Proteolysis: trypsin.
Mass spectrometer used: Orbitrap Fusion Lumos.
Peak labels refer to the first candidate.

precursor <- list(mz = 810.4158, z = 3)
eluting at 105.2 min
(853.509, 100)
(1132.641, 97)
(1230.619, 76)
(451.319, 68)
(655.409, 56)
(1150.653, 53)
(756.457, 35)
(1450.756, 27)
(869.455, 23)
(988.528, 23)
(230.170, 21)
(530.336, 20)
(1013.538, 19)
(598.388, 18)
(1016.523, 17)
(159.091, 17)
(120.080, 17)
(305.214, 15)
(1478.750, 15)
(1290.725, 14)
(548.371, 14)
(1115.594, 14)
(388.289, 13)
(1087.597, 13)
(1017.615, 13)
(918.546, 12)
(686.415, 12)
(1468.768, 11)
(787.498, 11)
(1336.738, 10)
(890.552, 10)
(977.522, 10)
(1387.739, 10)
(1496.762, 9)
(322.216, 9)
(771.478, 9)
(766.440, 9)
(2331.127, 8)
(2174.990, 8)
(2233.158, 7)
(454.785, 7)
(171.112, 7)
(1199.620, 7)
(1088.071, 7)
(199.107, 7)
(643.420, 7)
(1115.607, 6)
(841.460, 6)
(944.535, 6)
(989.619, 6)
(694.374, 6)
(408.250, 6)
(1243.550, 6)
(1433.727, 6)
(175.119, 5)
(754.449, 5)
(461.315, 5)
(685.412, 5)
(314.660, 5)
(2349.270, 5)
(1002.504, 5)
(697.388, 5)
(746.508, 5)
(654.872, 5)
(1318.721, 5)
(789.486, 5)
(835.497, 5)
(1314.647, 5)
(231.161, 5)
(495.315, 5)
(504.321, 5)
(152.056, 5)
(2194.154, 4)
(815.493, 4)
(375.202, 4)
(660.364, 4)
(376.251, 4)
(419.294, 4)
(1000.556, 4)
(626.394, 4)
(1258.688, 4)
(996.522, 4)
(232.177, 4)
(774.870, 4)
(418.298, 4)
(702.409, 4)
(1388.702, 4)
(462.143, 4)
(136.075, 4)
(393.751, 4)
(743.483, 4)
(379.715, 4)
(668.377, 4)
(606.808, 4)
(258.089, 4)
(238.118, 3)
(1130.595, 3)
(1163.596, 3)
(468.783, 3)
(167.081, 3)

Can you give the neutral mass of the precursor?
The neutral mass is 2428.226 Da, from (m/z − 1.00728) × 3.

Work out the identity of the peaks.
y5 = 853.509, b7-H3PO4 = 1132.641, b7 = 1230.619, y1 = 451.319, y3 = 655.409, y4 = 756.457, b4 = 869.455, a5 = 988.528, b2-H3PO4 = 530.336, y6 = 1013.538, y2 = 598.388, b5 = 1016.523, W immonium = 159.091, F immonium = 120.080, tag ion = 305.214, b9-H3PO4 = 1478.750, b6 = 1115.594, a6 = 1087.597, b6-H3PO4 = 1017.615, b5-H3PO4 = 918.546, b3-H3PO4^2 = 322.216, b4-H3PO4 = 771.478, internal-PT-CO = 171.112, y7 = 1199.620, internal-PT = 199.107, b3-H3PO4 = 643.420, a4 = 841.460, b1 = 461.315, b2^2 = 314.660, b8-H3PO4 = 1318.721, y5-H2O = 835.497, y8 = 1314.647, b1^2 = 231.161, internal-QFV = 375.202, y6-NH3 = 996.522, internal-DWC[+57.0215] = 462.143, b7-H2O^2 = 606.808, internal-C[+57.0215]P = 258.089

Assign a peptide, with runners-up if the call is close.
[+304.2071]-RS[+79.9663]IQFVDWC[+57.0215]PTGFK[+304.2071]
Reliability: 99%